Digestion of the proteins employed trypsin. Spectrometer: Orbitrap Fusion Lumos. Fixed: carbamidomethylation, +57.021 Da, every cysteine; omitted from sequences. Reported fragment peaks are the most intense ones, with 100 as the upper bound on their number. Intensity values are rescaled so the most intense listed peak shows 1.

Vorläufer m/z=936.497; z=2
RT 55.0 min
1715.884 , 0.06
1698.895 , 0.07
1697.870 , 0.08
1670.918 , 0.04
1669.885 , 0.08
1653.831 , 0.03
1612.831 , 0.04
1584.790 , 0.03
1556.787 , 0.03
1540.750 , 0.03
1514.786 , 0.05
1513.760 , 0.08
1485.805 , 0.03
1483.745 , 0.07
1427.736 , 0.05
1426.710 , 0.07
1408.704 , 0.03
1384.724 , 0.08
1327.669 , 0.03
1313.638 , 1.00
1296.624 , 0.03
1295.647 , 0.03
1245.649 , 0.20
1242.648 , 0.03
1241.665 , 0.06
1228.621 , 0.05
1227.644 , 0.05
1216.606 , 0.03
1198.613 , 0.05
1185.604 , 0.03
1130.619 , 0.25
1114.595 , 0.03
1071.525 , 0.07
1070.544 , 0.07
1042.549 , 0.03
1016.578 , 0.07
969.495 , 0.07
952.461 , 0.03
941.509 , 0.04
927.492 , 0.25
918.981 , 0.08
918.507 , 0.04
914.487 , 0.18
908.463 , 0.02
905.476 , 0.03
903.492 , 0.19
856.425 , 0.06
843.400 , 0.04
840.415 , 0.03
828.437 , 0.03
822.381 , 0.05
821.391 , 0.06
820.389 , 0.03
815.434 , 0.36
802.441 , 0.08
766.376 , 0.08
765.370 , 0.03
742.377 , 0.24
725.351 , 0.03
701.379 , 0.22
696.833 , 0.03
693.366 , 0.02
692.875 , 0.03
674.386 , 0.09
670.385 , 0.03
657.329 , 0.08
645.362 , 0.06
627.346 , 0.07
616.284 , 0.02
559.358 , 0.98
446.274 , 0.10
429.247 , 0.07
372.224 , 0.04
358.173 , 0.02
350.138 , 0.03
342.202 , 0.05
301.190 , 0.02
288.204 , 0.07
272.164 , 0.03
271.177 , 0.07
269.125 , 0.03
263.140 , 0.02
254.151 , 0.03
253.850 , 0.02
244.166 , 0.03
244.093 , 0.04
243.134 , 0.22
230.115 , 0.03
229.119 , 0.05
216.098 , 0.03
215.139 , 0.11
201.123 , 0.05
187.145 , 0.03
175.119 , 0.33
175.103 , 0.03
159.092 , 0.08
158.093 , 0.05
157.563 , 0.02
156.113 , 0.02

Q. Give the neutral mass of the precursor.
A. The m/z less the proton mass (1.00728), all multiplied by 2, is 1870.979 Da.

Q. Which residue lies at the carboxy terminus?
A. Arginine, i.e. R.

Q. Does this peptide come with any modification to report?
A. No modifications to list.

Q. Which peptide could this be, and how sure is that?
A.
1) LEVERDNLTQDLGTLR | very strong, 99%

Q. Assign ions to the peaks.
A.
175.119: y1
288.204: y2
446.274: y4
559.358: y5
674.386: y6
802.441: y7
903.492: y8
1016.578: y9
1130.619: y10
1245.649: y11
701.379: y12^2+
815.434: y14^2+
243.134: b2
342.202: b3
627.346: b5
742.377: b6
856.425: b7
969.495: b8
1070.544: b9
1198.613: b10
1313.638: b11
657.329: b11^2+
1426.710: b12
1483.745: b13
1584.790: b14
1697.870: b15
158.093: y1-17
271.177: y2-17
372.224: y3-17
429.247: y4-17
1227.644: y11-18
1228.621: y11-17
1384.724: y12-17
1513.760: y13-17
1612.831: y14-17
725.351: b6-17
1296.624: b11-17
1408.704: b12-18
215.139: a2
941.509: a8
1042.549: a9
1556.787: a14
1669.885: a15
927.492: precursor-18^2+
201.123: EV-28 internal
216.098: QD-28 internal
229.119: EV internal
230.115: TQ internal
244.093: QD internal
254.151: LGT-18 internal
272.164: LGT internal

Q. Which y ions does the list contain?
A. y1, y2, y4, y5, y6, y7, y8, y9, y10, y11, y12 and y14.

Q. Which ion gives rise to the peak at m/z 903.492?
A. Peak at m/z 903.492, assigned y8: the last 8 residues (TQDLGTLR), charge 1+.